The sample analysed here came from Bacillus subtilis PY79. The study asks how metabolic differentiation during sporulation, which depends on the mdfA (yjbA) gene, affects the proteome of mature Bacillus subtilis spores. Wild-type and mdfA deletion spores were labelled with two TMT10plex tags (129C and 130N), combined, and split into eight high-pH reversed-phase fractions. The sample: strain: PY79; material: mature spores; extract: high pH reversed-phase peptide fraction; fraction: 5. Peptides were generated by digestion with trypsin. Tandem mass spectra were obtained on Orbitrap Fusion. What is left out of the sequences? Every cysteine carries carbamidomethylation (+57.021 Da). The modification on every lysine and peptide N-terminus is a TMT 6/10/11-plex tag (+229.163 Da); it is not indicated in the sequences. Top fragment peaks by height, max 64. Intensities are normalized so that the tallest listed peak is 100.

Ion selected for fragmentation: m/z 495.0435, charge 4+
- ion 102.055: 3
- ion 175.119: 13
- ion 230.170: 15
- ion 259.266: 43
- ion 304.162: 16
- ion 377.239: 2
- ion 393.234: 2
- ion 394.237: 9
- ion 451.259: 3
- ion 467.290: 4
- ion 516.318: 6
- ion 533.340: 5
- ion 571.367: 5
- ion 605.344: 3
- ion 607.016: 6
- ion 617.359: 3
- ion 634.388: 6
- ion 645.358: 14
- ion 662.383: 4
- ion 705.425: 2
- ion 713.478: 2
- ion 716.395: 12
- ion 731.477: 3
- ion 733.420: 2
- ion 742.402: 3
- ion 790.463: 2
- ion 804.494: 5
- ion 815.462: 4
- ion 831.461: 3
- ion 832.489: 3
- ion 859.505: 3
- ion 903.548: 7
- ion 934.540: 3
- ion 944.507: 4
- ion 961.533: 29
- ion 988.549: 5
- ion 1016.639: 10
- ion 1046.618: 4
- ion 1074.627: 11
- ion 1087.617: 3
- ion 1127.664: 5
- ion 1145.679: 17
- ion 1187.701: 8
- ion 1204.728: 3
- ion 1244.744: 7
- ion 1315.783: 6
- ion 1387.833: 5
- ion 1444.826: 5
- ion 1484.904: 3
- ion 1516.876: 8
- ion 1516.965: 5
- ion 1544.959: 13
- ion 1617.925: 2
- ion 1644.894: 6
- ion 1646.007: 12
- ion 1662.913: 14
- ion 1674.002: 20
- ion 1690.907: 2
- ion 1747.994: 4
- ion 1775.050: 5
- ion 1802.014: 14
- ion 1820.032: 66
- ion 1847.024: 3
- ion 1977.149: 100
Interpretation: FREAVEILKEER, 99%
PTMs: only the fixed ones | Formula: C83[13C]8H151N21[15N]2O25 | Precursor error: -0.6 ppm | Intensity explained: 59% | Bonds covered: 11 of 11 | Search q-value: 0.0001 | Species: Bacillus subtilis | Stretches of unproven order: none
Peaks accounted for:
- 1977.149: precursor
- 961.533: b6
- 1674.002: b10
- 1145.679: y7
- 304.162: y2
- 230.170: whole tag
- 645.358: b3-NH3
- 1544.959: b9
- 175.119: y1
- 716.395: b4-NH3
- 1646.007: a10
- 1016.639: y6
- 1187.701: b8
- 1244.744: y8
- 903.548: y5
- 634.388: a3
- 1315.783: y9
- 516.318: b2-NH3
- 1516.965: a9
- 804.494: a5
- 1444.826: y10
- 1127.664: y7-H2O
- 533.340: b2
- 944.507: b6-NH3
- 815.462: b5-NH3
- 662.383: b3
- 832.489: b5
- 102.055: Imm-E
- 705.425: a4
- 733.420: b4
- 790.463: y4
- 377.239: b1
- 713.478: internal-EILK